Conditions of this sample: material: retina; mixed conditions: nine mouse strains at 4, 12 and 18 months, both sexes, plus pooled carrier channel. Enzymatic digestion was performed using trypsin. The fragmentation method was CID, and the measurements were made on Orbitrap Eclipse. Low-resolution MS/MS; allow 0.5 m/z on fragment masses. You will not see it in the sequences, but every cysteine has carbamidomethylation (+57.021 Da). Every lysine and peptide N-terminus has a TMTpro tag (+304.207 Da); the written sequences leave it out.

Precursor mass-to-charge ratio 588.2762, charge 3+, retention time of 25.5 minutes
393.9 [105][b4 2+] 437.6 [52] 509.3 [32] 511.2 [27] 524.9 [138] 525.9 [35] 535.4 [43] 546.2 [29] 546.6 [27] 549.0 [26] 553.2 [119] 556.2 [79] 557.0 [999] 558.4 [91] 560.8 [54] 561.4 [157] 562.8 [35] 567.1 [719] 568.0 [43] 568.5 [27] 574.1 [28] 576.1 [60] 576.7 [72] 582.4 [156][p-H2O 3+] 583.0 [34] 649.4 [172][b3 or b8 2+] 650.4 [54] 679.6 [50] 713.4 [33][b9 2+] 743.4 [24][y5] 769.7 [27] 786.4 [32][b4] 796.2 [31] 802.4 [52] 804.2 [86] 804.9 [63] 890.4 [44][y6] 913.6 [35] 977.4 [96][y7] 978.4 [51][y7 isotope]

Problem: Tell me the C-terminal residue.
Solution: Arginine (R)

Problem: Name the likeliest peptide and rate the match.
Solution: NTEHSM(ox)NYQYR (99%)

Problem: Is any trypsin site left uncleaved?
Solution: Missed sites: 0.

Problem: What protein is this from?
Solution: Interleukin enhancer-binding factor 3 (Ilf3, Q9Z1X4), residues 888 to 898.

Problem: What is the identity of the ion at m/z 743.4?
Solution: The ion observed at m/z 743.4 is y5. It represents the last 5 residues (NYQYR), charge 1+.

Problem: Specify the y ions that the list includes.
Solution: y5, y6 and y7.